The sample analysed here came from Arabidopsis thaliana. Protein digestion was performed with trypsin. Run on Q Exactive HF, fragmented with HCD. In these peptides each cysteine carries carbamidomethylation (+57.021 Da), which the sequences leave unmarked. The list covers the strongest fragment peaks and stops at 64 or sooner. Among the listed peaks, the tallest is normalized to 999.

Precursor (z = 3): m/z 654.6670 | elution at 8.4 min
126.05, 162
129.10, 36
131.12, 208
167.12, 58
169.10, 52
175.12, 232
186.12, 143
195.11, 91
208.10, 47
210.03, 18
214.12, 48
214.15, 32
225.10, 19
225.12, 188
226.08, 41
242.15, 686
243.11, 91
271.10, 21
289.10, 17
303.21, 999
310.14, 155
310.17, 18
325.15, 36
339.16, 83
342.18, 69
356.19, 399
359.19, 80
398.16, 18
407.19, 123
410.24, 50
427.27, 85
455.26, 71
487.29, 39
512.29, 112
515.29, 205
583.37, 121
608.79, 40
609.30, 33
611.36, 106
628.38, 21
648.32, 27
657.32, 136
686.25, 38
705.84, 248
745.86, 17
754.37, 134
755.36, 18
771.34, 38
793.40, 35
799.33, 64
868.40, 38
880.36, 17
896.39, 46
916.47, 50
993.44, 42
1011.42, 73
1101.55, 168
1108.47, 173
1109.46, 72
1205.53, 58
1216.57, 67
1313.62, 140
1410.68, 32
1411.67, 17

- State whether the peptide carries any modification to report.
  Yes; deamidation on N8.

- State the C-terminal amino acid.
  R, arginine.

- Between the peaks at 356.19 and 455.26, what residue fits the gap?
  Gap of 99.07 observed, consistent with residue mass 99.07 for valine (V).

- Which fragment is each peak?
  175.12 y1 +R; 303.21 y2 +K; 515.29 y4 +PD; 628.38 y5 +I; 916.47 y7 +CQ; 1101.55 y9 +GQ; 1216.57 y10 +N[+0.9840]; 608.79 y10^2+; 1313.62 y11 +P; 657.32 y11^2+; 1410.68 y12 +P; 705.84 y12^2+; 754.37 y13^2+ +P; 242.15 b2 +LQ; 356.19 b3 +N; 455.26 b4 +V; 745.86 y13-NH3^2+; 225.12 b2-NH3; 339.16 b3-NH3; 214.15 a2; 427.27 a4; 167.12 internal PP-CO; 186.12 internal NV-CO; 195.11 internal PP; 214.12 internal NV; 243.11 internal QN; 289.10 internal QC; 310.14 internal PPN[+0.9840]; 342.18 internal QNV; 398.16 internal PN[+0.9840]GQ; 407.19 internal PPPN[+0.9840]; 686.25 internal PN[+0.9840]GQCQ

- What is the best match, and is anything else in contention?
  LQNVPPPN[+0.9840]GQCQIPDKR, probability 99%

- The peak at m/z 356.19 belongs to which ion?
  Peak at m/z 356.19, assigned b3: the first 3 residues (LQN), charge 1+.

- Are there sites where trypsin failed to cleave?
  1, on the C-terminal side of K16.

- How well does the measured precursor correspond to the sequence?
  A theoretical m/z of 654.6669 puts the error at +0.1 ppm.

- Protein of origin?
  Inactive poly [ADP-ribose] polymerase RCD1 (RCD1, Q8RY59), residues 40 to 56 (not unique: other genes encoding it, 5).